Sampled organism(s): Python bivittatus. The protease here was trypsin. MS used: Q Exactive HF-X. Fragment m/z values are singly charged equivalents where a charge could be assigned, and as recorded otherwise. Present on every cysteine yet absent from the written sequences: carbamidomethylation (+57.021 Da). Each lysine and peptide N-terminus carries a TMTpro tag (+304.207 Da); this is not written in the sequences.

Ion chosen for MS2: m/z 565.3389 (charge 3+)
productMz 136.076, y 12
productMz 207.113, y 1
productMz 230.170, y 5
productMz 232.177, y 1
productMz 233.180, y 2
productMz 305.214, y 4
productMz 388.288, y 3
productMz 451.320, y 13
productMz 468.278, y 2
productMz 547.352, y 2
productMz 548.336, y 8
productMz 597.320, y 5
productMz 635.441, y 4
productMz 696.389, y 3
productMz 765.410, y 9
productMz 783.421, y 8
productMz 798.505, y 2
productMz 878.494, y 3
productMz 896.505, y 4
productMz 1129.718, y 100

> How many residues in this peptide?
The peptide has 9 residues.

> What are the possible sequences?
#1 YEVSIYALK	99%

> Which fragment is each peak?
136.08 -> immonium Y | 305.21 -> tag ion | 451.32 -> y1 | 468.28 -> b1 | 597.32 -> b2 | 635.44 -> y3 | 696.39 -> b3 | 765.41 -> b4-H2O | 783.42 -> b4 | 798.51 -> y4 | 878.49 -> b5-H2O | 896.51 -> b5

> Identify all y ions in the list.
y1, y3 and y4.

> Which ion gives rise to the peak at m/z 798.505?
The peak at m/z 798.505 is assigned to y4, which represents the last 4 residues (YALK), charge 1+.

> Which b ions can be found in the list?
b1, b2, b3, b4 and b5.